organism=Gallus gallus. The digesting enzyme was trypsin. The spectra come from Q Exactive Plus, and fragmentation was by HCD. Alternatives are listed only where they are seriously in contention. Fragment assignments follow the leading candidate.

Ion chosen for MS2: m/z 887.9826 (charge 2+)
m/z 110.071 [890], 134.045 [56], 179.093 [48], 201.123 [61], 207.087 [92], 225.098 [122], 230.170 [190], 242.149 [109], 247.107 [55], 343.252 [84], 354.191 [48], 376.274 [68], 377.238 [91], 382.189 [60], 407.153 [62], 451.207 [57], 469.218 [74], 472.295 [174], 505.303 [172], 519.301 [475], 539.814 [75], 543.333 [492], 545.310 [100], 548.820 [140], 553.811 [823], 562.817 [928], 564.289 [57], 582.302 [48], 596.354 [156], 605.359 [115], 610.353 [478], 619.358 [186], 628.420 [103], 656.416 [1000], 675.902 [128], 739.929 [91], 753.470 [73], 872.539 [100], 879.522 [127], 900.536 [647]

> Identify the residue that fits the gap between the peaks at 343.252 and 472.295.
Gap of 129.043 observed, consistent with residue mass 129.043 for glutamate (E).

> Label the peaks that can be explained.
{"656.416": "b4", "562.817": "b8²⁺", "110.071": "imm H", "553.811": "b8-H2O²⁺", "900.536": "b6", "543.333": "b3", "610.353": "b9-H2O²⁺", "519.301": "b7²⁺", "230.170": "tag ion", "619.358": "b9²⁺", "472.295": "b2", "675.902": "b10²⁺", "225.098": "HS internal", "242.149": "LQ internal", "628.420": "a4", "872.539": "a6", "207.087": "HS-H2O internal", "739.929": "b11²⁺", "343.252": "b1", "469.218": "PFHS internal", "753.470": "b5", "407.153": "y3-H2O", "201.123": "SL internal", "382.189": "PFH internal", "134.045": "y1", "582.302": "PFHSL internal"}

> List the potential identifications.
[TMT6plex]-LEAIPFHSLLQYD (confidence 99%)

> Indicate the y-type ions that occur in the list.
y1.

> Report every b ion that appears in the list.
b1, b2, b3, b4, b5, b6, b7, b8, b9, b10 and b11.

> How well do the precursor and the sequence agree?
We calculate m/z 887.9825, so the error is +0.1 ppm.

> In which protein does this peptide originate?
Adenine phosphoribosyltransferase (APRT, A0A8V0Y2I1), residues 181 to 193.